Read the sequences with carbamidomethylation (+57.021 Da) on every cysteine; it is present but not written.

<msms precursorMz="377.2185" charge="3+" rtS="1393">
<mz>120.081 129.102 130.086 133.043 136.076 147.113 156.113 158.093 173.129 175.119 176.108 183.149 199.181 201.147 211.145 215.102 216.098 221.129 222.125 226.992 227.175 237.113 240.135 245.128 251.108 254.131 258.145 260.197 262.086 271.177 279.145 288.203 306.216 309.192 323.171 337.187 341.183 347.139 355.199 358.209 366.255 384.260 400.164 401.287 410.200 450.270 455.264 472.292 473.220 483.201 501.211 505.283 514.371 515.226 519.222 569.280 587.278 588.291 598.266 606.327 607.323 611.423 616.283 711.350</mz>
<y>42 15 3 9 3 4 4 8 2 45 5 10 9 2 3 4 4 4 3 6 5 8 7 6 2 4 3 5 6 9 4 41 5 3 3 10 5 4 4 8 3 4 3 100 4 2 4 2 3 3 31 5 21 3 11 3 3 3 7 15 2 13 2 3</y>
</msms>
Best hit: EKTCPLLLR, 0.99
Mods: only the fixed ones
Elemental formula: C49H88N14O14S
Theoretical neutral mass: 1128.6325 Da
Precursor error: +1.0 ppm
Bond coverage: 6 of 8
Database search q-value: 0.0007
Organism: Homo sapiens
Precursor neutral mass: 1128.634 Da
Order not fixed by the main ion series: E1-K2, T3-C4
Explained peaks:
- 133.043: imm C(cam)
- 158.093: y1-NH3
- 175.119: y1
- 183.149: internal PL-CO
- 199.181: internal LL-CO
- 201.147: y3^2
- 211.145: internal PL
- 227.175: internal LL
- 240.135: b2-H2O
- 251.108: b4-H2O^2
- 258.145: b2
- 262.086: internal TC
- 271.177: y2-NH3
- 288.203: y2
- 306.216: y5^2
- 341.183: b3-H2O
- 384.260: y3-NH3
- 401.287: y3
- 501.211: b4-H2O
- 514.371: y4
- 519.222: b4
- 598.266: b5-H2O
- 611.423: y5
- 711.350: b6-H2O

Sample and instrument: The biological material was derived from Homo sapiens. enzyme=trypsin. Spectra from Orbitrap Exploris 480, fragmentation method HCD.